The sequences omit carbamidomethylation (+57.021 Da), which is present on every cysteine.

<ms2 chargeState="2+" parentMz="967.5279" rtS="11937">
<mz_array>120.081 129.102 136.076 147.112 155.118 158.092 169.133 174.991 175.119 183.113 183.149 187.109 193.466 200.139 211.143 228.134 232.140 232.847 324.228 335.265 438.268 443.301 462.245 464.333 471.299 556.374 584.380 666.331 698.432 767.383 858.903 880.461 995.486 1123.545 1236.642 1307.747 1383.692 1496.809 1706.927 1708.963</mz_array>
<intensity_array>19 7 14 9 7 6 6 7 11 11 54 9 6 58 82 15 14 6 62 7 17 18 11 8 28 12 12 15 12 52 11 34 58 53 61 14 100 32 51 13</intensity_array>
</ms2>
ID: NIPLLFLQN(deam)ITGFMVGR 98%
Modifications: deamidation on N9
Error: -4.3 ppm
Organism: Homo sapiens
Order taken from the database: N1-I2, P3-L4, G12-F13, M14-V15
Ions assigned:
120.081: F immonium
158.092: y1-17
175.119: y1
183.149: IP-28 internal
200.139: a2
211.143: IP internal
228.134: b2
232.140: y2
324.228: IPL internal
438.268: b4
462.245: y4
584.380: PLLFL internal
666.331: y6
698.432: b6
767.383: y7
880.461: y8
995.486: y9
1123.545: y10
1236.642: y11
1307.747: b12-18
1383.692: y12
1496.809: y13
1706.927: y15

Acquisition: The sample was taken from Homo sapiens. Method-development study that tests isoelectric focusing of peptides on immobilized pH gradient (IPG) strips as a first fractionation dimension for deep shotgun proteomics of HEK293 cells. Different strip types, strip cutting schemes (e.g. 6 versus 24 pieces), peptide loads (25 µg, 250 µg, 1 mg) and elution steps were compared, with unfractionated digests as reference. The sample: run type: fraction series; strain: HEK293; material: cells; dose: 1 mg peptide; fraction: 06. Proteins were proteolysed with trypsin. Method used for fragmentation: HCD.